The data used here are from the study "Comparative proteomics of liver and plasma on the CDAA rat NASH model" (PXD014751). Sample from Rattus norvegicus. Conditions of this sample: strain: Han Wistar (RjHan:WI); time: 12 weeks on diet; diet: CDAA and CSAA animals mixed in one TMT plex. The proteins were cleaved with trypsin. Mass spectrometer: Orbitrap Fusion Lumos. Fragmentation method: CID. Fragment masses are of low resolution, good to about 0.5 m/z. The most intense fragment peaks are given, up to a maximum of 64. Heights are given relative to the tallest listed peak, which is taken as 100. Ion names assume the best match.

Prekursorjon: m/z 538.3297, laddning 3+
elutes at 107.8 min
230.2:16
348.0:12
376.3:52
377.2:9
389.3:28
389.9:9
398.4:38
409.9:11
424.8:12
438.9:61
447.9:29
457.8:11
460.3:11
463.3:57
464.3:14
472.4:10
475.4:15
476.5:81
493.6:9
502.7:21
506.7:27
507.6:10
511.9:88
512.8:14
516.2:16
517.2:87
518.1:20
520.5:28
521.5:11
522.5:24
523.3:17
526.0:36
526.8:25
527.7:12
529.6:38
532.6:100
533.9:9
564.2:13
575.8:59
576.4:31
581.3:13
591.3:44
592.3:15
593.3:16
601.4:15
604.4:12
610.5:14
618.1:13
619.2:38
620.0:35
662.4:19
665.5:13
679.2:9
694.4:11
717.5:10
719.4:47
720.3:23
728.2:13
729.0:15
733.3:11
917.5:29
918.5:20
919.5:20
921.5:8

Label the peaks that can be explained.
{"348.0": "b4++", "376.3": "y1", "377.2": "y1 isotope", "398.4": "b5++", "409.9": "y6++", "438.9": "b6-H2O++", "447.9": "b6++", "460.3": "y7++", "463.3": "y2", "464.3": "y2 isotope", "476.5": "b7++", "511.9": "b8++", "517.2": "y8++", "532.6": "p-H2O+++", "575.8": "b9++", "581.3": "b3", "591.3": "y3", "592.3": "y3 isotope", "619.2": "b10++", "662.4": "y4", "694.4": "b4", "719.4": "y5", "720.3": "y5 isotope"}

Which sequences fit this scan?
[+229.1629]-TIHITVGAQSK[+229.1629]
Confidence: confident, 99%
Other possibilities: none found

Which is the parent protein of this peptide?
Inter-alpha-trypsin inhibitor heavy chain H1 (Itih1, B2RYM3), residues 141 to 151.

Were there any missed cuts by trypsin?
No, none.

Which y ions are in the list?
y1, y2, y3, y4, y5, y6, y7 and y8.

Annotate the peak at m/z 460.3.
Assignment for m/z 460.3: y7++, i.e. the last 7 residues (TVGAQSK), charge 2+.